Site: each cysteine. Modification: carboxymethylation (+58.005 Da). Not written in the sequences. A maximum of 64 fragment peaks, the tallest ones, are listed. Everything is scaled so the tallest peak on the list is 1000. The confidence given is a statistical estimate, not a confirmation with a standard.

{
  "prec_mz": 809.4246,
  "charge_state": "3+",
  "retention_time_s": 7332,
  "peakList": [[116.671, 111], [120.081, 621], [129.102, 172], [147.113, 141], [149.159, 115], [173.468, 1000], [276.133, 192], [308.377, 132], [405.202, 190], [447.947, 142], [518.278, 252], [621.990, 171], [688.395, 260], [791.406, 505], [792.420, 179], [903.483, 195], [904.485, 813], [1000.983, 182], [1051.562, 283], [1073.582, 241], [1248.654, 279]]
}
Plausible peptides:
#1 GPHLAN[Deamidated]SILFQSSGLTNGIIEEK [0.80]
Identified fragments: 120.081 = imm(F), 129.102 = y1-H2O, 147.113 = y1, 276.133 = int(FQ), 405.202 = y3, 518.278 = y4, 688.395 = y6, 791.406 = b8, 903.483 = y8, 904.485 = b9, 1051.562 = b10, 1073.582 = y10, 1248.654 = b12-H2O

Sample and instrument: Organism: Homo sapiens. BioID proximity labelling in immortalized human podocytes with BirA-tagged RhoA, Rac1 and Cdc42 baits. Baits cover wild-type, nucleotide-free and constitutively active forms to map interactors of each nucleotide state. Conditions of this sample: material: immortalized podocytes, streptavidin pulldown. The peptides result from digestion with trypsin. The peptides were measured on Orbitrap Fusion.